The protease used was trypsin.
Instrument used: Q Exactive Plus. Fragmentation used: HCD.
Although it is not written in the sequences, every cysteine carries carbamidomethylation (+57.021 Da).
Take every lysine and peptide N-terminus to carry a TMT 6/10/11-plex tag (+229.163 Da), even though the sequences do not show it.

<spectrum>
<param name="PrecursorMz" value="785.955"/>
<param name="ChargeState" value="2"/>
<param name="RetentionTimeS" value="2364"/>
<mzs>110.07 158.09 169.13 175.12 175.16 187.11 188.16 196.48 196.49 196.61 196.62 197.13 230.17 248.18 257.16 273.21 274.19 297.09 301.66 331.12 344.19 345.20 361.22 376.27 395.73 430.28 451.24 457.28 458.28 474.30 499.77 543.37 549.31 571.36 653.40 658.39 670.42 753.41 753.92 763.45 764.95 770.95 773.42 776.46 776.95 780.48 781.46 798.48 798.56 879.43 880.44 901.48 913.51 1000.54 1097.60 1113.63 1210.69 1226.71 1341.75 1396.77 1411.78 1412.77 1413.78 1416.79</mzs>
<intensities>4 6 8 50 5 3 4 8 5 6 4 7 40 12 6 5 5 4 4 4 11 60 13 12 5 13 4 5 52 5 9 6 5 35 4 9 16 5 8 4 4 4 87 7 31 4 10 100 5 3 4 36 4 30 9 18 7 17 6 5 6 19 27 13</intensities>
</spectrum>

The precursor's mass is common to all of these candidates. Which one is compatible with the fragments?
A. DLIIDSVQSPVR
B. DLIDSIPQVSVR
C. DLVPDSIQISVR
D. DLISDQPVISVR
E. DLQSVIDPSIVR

Pick D, DLISDQPVISVR. Count of matched b and y ions: 9 for A, 13 for B, 11 for C, 18 for D and 11 for E.

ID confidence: 99%
What each peak is: y7 = 798.48 | b5 = 773.42 | b1 = 345.20 | b2 = 458.28 | y1 = 175.12 | whole tag = 230.17 | b6 = 901.48 | b3 = 571.36 | precursor-H2O(2+) = 776.95 | y9 = 1000.54 | y10 = 1113.63 | y11 = 1226.71 | y6 = 670.42 | a2 = 430.28 | y3 = 361.22 | y3-NH3 = 344.19 | y7-NH3 = 781.46 | b8 = 1097.60 | b4 = 658.39 | PV-CO internal = 169.13 | PV internal = 197.13 | b9 = 1210.69 | y2-NH3 = 257.16 | y1-NH3 = 158.09 | a3 = 543.37 | y4 = 474.30 | y4-NH3 = 457.28 | y2 = 274.19 | y8 = 913.51 | y7-H2O = 780.48 | y6-NH3 = 653.40 | SDQ internal = 331.12 | SV internal = 187.11